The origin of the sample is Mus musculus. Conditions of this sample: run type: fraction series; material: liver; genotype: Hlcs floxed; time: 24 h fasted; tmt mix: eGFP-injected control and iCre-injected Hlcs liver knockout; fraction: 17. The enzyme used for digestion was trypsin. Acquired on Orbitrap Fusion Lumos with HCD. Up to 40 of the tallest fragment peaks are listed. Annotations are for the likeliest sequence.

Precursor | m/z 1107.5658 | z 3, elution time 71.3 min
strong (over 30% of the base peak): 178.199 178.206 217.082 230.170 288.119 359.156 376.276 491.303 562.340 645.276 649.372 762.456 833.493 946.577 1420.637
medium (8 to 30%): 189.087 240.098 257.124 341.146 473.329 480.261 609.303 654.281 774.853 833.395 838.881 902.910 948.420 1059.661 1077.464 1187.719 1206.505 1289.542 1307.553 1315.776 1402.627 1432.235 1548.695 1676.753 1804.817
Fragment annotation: 376.28 = y1, 491.30 = y2, 562.34 = y3, 649.37 = y4, 762.46 = y5, 833.49 = y6, 946.58 = y7, 1059.66 = y8, 1187.72 = y9, 1315.78 = y10, 1432.24 = y23 2+, 217.08 = b2, 288.12 = b3, 359.16 = b4, 341.15 = b4-H2O, 189.09 = a2, 257.12 = int(QQ), 480.26 = int(VPPW), 609.30 = int(PPWVE), 230.17 = intact tag
Ranked matches:
* SEAAVPPWVESHDEETIQQQILALSADK(tmt) [almost certain, 99%]
Modified residues: a TMT 6/10/11-plex tag on K28 | Molecular formula: C143[13C]4H231N36[15N]O50 | Calculated mass: 3319.6775 Da | Share of listed intensity explained: 65% | Bonds covered: 14 of 27 | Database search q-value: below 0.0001 | Protein match: Synapse-associated protein 1 (Syap1, Q9D5V6) | Residues whose order the peaks leave open: S1-E2, P6-Q18